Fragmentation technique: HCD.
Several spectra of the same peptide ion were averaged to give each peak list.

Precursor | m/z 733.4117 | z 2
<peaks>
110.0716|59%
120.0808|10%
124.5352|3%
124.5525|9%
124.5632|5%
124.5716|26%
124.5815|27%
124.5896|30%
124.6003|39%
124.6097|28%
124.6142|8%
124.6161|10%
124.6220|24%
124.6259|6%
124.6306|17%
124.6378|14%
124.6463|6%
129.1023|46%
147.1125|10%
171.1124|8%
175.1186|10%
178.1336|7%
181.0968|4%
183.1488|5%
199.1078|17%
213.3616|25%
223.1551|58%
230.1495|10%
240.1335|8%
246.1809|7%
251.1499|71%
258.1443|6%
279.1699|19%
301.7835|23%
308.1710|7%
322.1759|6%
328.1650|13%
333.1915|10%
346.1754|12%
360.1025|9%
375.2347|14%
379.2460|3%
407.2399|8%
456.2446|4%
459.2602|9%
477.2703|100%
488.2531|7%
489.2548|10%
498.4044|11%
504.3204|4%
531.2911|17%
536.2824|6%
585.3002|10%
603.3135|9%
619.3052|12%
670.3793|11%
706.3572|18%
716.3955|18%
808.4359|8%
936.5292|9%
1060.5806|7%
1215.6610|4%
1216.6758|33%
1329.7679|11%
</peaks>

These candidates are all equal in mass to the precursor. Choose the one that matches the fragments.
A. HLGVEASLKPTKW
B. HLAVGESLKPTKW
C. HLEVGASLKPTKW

Result: A, HLGVEASLKPTKW. How many b and y ions match? 7 for A, 5 for B and 5 for C.

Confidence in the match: 0.99
Ion assignments: {"y2+": 333.1915, "y4+": 531.2911, "y11+": 1215.6610, "b2+": 251.1499, "b3+": 308.1710, "b4+": 407.2399, "b5+": 536.2824, "b9-H2O++": 459.2602, "a2+": 223.1551, "a4+": 379.2460, "Imm-H": 110.0716}